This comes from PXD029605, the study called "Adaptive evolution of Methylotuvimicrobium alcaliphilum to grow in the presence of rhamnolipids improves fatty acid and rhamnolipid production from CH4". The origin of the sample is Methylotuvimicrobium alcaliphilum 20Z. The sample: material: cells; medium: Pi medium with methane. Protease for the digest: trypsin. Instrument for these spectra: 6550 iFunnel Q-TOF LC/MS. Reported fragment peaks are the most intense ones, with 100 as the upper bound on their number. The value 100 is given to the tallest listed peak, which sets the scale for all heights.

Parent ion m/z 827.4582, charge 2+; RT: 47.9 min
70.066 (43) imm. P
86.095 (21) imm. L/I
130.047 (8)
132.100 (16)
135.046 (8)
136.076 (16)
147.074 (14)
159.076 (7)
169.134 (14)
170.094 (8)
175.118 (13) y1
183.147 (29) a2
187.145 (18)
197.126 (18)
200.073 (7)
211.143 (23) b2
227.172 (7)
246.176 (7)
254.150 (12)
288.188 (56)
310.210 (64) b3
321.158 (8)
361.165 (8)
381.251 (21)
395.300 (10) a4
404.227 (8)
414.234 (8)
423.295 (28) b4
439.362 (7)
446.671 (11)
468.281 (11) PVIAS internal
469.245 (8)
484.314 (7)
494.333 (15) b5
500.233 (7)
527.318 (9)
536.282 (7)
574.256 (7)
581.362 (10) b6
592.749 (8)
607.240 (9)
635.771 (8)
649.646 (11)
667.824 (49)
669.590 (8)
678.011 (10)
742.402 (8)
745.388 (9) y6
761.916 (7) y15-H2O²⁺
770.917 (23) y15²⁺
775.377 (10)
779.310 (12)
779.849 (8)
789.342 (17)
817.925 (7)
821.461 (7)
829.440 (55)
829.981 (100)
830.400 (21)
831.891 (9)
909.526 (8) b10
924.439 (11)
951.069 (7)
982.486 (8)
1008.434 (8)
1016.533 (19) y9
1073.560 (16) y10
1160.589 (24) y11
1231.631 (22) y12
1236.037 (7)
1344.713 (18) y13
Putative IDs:
- IPVIASGGITNLDDIR	99%
Modifications: none | Matched intensity: 36% | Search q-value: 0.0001 | Species: Methylotuvimicrobium alcaliphilum | Stretches of unproven order: G8-T10, N11-I15